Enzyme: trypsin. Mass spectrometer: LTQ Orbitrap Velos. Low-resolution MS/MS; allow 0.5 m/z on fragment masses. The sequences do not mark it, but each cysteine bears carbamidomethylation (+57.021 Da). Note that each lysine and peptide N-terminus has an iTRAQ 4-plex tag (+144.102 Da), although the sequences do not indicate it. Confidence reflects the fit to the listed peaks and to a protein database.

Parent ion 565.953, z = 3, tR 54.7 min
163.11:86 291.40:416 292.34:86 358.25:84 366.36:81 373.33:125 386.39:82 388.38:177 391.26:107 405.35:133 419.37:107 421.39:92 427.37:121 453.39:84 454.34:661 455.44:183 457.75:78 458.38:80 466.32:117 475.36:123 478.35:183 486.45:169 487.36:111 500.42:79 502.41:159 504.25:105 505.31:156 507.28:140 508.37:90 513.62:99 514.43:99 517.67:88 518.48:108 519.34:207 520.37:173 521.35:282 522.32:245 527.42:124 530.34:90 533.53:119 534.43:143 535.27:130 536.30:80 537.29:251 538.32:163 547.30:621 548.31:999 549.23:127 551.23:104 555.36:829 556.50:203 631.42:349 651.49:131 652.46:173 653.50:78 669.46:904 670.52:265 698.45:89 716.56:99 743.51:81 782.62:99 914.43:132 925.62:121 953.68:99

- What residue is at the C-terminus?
  Lysine (K).

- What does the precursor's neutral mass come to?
  Applying (m/z − 1.00728) × 3 yields 1694.837 Da.

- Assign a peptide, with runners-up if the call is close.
  GRS(ph)FAGNLNTYK - 99%

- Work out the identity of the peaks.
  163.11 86 unknown
291.40 416 y1
292.34 86 unknown
358.25 84 b2
366.36 81 unknown
373.33 125 unknown
386.39 82 unknown
388.38 177 unknown
391.26 107 unknown
405.35 133 unknown
419.37 107 unknown
421.39 92 unknown
427.37 121 b3-H3PO4
453.39 84 unknown
454.34 661 y2
455.44 183 y2 iso1
457.75 78 b7(2+)
458.38 80 unknown
466.32 117 unknown
475.36 123 unknown
478.35 183 unknown
486.45 169 unknown
487.36 111 unknown
500.42 79 unknown
502.41 159 unknown
504.25 105 unknown
505.31 156 unknown
507.28 140 b3-H2O
508.37 90 unknown
513.62 99 unknown
514.43 99 unknown
517.67 88 unknown
518.48 108 unknown
519.34 207 unknown
520.37 173 unknown
521.35 282 unknown
522.32 245 unknown
527.42 124 unknown
530.34 90 unknown
533.53 119 precursor-H3PO4(3+)
534.43 143 unknown
535.27 130 unknown
536.30 80 unknown
537.29 251 unknown
538.32 163 unknown
547.30 621 unknown
548.31 999 unknown
549.23 127 unknown
551.23 104 unknown
555.36 829 y3
556.50 203 y3 iso1
631.42 349 unknown
651.49 131 unknown
652.46 173 unknown
653.50 78 unknown
669.46 904 y4
670.52 265 y4 iso1
698.45 89 unknown
716.56 99 unknown
743.51 81 b5
782.62 99 y5
914.43 132 b7
925.62 121 unknown
953.68 99 y7

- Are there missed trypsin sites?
  The enzyme failed to cut after R2, giving a count of 1.

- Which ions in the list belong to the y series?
  y1, y2, y3, y4, y5 and y7.

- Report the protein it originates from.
  ATP-dependent 6-phosphofructokinase, platelet type (PFKP, Q01813), residues 384 to 395.

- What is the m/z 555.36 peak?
  At m/z 555.36 the ion is y3, which denotes the last 3 residues (TYK), charge 1+.